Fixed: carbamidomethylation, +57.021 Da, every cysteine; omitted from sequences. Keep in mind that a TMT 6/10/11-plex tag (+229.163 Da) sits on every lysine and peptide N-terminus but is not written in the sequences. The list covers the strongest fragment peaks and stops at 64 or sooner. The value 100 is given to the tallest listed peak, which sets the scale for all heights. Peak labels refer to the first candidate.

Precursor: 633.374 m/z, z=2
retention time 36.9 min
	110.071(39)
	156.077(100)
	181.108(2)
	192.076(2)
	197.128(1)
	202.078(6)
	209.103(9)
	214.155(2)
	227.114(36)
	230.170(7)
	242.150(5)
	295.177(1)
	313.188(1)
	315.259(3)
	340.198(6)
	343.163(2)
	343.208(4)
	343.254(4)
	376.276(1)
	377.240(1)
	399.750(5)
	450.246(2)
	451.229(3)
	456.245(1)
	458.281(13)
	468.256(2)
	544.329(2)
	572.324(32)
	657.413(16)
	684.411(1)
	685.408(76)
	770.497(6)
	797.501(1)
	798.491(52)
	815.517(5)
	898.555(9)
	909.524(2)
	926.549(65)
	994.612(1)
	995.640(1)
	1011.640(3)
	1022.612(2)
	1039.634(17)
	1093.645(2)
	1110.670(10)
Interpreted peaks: {"y(1)": 156.08, "y(2)": 227.11, "y(3)": 340.20, "y(4)": 468.26, "b(1)": 343.25, "b(2)": 458.28, "b(3)": 572.32, "b(4)": 685.41, "b(5)": 798.49, "b(6)": 926.55, "b(7)": 1039.63, "b(8)": 1110.67, "y(2)-H2O": 209.10, "y(4)-H2O": 450.25, "y(4)-NH3": 451.23, "b(6)-NH3": 909.52, "b(7)-NH3": 1022.61, "b(8)-NH3": 1093.65, "a(1)": 315.26, "a(3)": 544.33, "a(4)": 657.41, "a(5)": 770.50, "a(6)": 898.56, "a(7)": 1011.64, "int IQ-CO": 214.16, "int IQ": 242.15, "int QIA": 313.19, "int DNL": 343.16, "int DNLI": 456.25, "imm(H)": 110.07, "whole tag": 230.17}
Likeliest peptide: IDNLIQIAH
Assignment confidence: 99%
Could also be: none found
Mods: only the fixed ones | Calculated monoisotopic mass: 1264.7342 Da | Backbone bonds with an ion: 8 of 8 | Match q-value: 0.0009 | Measured neutral mass: 1264.733 Da | Specificity: one end was not made by the enzyme | Residues the ladder does not order: none

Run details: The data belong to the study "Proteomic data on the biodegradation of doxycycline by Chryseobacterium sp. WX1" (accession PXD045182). organism=Chryseobacterium sp. P567. Digestion protease: trypsin. The spectra come from Orbitrap Exploris 480, and fragmentation was by HCD.